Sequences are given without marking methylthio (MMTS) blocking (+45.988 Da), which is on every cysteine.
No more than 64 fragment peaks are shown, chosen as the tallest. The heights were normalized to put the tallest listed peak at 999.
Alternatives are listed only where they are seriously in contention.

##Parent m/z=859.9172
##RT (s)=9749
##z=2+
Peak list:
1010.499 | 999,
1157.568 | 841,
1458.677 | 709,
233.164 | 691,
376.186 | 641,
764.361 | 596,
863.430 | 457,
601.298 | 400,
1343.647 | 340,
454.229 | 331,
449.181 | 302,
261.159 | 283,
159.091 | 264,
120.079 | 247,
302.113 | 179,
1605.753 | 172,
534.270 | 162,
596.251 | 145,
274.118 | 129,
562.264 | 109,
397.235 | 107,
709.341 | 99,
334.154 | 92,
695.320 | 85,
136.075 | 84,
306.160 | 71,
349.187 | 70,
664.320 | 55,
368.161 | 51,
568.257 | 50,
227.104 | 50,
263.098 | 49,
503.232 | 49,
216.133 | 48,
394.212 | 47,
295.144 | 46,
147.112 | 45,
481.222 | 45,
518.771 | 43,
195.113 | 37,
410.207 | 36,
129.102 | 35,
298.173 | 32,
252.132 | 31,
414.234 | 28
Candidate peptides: {"IFDWFFVYFGYSK": 0.99}
Modified residues: none
Chemical formula: C91H111N15O19
Calculated monoisotopic mass: 1717.8181 Da
Explained intensity: 93%
Cleavages seen: 10 of 12
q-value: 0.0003
Peak assignments:
120.079 immonium F
129.102 y1-H2O
136.075 immonium Y
147.112 y1
159.091 immonium W
216.133 y2-H2O
233.164 a2
261.159 b2
274.118 int(DW-CO)
295.144 int(FF)
302.113 int(DW)
306.160 int(WF-CO)
334.154 int(WF)
368.161 int(YFG)
376.186 b3
394.212 int(FFV)
410.207 int(FVY)
449.181 int(FDW)
454.229 y4
481.222 int(WFF)
534.270 a4
562.264 b4
596.251 int(FDWF)
601.298 y5
709.341 b5
764.361 y6
863.430 y7
1010.499 y8
1157.568 y9
1343.647 y10
1458.677 y11
1605.753 y12

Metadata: The protein sample was treated with trypsin for digestion. The mass spectrometer was LTQ Orbitrap Elite.